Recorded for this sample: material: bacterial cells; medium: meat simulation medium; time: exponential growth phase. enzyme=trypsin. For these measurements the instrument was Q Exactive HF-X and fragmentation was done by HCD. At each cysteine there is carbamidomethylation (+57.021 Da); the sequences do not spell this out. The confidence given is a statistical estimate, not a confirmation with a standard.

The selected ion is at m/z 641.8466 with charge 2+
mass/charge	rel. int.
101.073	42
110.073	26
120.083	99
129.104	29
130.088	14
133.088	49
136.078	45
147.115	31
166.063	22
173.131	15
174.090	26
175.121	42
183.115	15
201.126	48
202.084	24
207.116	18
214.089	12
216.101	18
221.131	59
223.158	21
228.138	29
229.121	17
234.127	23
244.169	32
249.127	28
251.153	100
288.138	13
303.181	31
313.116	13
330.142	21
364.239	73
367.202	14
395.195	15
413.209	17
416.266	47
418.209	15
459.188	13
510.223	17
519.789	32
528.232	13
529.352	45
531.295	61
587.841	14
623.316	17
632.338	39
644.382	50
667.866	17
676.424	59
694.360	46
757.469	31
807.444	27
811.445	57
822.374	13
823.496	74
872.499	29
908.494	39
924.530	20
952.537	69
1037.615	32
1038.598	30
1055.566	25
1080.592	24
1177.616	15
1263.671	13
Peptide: GAVFTLYEINR
How sure: fairly confident, 90%
Modifications: none | Molecular formula: C59H91N15O17 | Monoisotopic mass: 1281.6717 Da | Bonds covered: 6 of 10 | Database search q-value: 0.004 | Source protein: Uncharacterized protein (RAK27_06200, A0AAW9K7H6) | Species: Carnobacterium maltaromaticum | Measured neutral mass: 1281.679 Da | Residues the ladder does not order: G1-V3, E8-N10
Annotation: 175.121 -> y1+; 531.295 -> y4+; 694.360 -> y5+; 807.444 -> y6+; 908.494 -> y7+; 1055.566 -> y8+; 228.138 -> b3+; 101.073 -> a2+; 120.083 -> immonium F; 136.078 -> immonium Y
Likely interfering peptide: NSQEFFLLQR, charge 2, m/z 641.33; its peaks: 202.084 -> b2+; 303.181 -> y2+; 330.142 -> b3+; 416.266 -> y3+; 459.188 -> b4+; 529.352 -> y4+; 676.424 -> y5+; 823.496 -> y6+; 952.537 -> y7+; 1080.592 -> y8+